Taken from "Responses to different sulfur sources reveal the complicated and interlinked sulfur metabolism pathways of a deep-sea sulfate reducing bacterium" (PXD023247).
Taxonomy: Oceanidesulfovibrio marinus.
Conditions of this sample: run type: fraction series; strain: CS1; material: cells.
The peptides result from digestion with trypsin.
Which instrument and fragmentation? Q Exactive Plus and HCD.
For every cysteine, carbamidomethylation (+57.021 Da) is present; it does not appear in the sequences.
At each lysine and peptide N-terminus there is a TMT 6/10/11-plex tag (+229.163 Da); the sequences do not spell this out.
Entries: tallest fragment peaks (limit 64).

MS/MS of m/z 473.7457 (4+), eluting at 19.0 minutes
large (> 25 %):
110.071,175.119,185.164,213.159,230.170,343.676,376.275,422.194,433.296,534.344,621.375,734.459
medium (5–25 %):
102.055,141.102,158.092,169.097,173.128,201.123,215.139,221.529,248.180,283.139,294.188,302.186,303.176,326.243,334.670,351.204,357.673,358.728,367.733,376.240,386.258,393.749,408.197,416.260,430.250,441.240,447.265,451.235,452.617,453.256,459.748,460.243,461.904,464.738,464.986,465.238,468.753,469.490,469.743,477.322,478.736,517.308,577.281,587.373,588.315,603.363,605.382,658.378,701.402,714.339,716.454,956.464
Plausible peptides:
#1 EW(diox)HELPANHTLQR, probability 0.90
Mods: dioxidation on W2
Molecular formula: C80[13C]4H127N24[15N]O25
Precursor mass error: -0.1 ppm
Intensity explained: 30%
Cleavages seen: 8 of 12
Taxon: Oceanidesulfovibrio marinus
Order taken from the database: E1-W2, P6-H9
Identified fragments: {"imm. E": 102.06, "imm. H": 110.07, "y1-NH3+": 158.09, "y1+": 175.12, "whole tag": 230.17, "internal-PAN": 283.14, "y2+": 303.18, "b3++": 357.67, "y3+": 416.26, "b4++": 422.19, "y8-H2O++": 459.75, "y8-NH3++": 460.24, "y8++": 468.75, "p-NH3++++": 469.49, "p-NH3++++ M+1": 469.74, "b5++": 478.74, "y4+": 517.31, "b2+": 577.28, "b3+": 714.34, "b5+": 956.46}